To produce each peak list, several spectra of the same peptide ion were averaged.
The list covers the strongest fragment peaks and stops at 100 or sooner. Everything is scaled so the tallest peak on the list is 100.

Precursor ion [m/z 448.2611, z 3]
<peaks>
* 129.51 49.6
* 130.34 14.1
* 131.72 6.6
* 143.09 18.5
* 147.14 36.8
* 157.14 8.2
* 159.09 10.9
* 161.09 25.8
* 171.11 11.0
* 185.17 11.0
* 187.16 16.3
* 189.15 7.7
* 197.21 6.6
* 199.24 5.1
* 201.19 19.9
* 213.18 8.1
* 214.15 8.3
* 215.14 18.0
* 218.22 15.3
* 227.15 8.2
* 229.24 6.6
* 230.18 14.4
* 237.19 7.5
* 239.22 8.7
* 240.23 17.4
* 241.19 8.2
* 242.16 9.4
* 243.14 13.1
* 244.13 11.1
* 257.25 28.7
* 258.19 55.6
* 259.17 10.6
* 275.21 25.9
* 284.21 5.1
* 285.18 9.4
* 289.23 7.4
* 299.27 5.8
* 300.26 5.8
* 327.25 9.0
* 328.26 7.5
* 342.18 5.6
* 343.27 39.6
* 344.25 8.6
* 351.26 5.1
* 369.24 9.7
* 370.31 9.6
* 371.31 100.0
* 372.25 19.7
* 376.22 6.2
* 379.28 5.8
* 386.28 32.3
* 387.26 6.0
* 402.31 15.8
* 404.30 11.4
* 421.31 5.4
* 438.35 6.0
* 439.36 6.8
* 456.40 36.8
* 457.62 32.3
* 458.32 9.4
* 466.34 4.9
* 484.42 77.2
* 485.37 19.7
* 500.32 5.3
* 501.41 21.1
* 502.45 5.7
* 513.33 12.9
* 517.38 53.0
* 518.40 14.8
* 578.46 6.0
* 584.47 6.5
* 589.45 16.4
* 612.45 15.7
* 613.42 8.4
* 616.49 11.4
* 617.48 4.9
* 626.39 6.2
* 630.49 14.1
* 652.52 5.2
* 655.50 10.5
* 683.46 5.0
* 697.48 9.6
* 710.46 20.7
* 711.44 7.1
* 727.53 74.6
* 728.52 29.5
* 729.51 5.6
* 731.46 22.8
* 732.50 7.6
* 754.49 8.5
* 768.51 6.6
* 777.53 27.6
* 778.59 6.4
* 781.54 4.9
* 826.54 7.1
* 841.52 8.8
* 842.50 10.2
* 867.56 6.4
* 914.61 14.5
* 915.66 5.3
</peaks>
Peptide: RTILQDVLEQK (confidence 0.99)
Intensity explained: 54% | Backbone bonds with an ion: 9 of 10
Peak identities: [(129.51, "b2++"), (147.14, "y1"), (230.18, "a2"), (240.23, "b2-H2O"), (257.25, "y2-H2O"), (258.19, "b2"), (275.21, "y2"), (343.27, "a3"), (371.31, "b3"), (372.25, "b3 13C"), (386.28, "y3-H2O"), (404.30, "y3"), (456.40, "a4"), (466.34, "b4-H2O"), (484.42, "b4"), (485.37, "b4 13C"), (500.32, "y4-NH3"), (517.38, "y4"), (518.40, "y4 13C"), (612.45, "b5"), (613.42, "b5 13C"), (616.49, "y5"), (617.48, "y5 13C"), (727.53, "b6"), (728.52, "b6 13C"), (731.46, "y6"), (732.50, "y6 13C"), (826.54, "b7"), (842.50, "y7-NH3")]

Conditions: Material from Zea mays was analysed. The fragmentation method was HCD. The fragment scans are low resolution (about ±0.5 m/z).